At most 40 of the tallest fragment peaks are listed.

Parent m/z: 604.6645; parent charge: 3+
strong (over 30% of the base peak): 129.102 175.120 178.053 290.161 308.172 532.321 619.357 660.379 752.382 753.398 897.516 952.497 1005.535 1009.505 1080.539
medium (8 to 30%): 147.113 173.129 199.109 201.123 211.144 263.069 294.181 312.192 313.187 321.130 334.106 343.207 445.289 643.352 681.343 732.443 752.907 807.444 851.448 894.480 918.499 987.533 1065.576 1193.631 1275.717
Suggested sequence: GIHPTIIADSFQSAAKR [99%]
Formula: C80H130N24O24
Theoretical neutral mass: 1810.9690 Da
Mass error: +1.5 ppm
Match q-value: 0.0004
Taxon: Saccharomyces cerevisiae
Measured neutral mass: 1810.972 Da
Residues whose order the peaks leave open: G1-H3, P4-I6, A14-K16
Fragment annotation: y5 532.321, y6 660.379, b3 308.172, y10 1080.539, b3-H2O 290.161, y1 175.120, b6 619.357, y9 1009.505, b10 1005.535, b9 918.499, y8 894.480, b7 732.443, b10-H2O 987.533, y11 1193.631, y14^2 752.907, int(PTI-H2O) 294.181, y6-NH3 643.352, y7 807.444, int(PT) 199.109, y4 445.289, int(PTI) 312.192

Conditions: Organisms in this study: Chlamydomonas reinhardtii and Saccharomyces cerevisiae. Conditions of this sample: material: cell lysate; medium: full medium with 2% glucose; extract: GFP-Trap co-immunoprecipitation, on-bead tryptic digest. Digestion of the proteins employed trypsin. MS used: Q Exactive HF. Peaks come from MaxQuant's processed lists, in which most multiply charged fragments are given as 1+.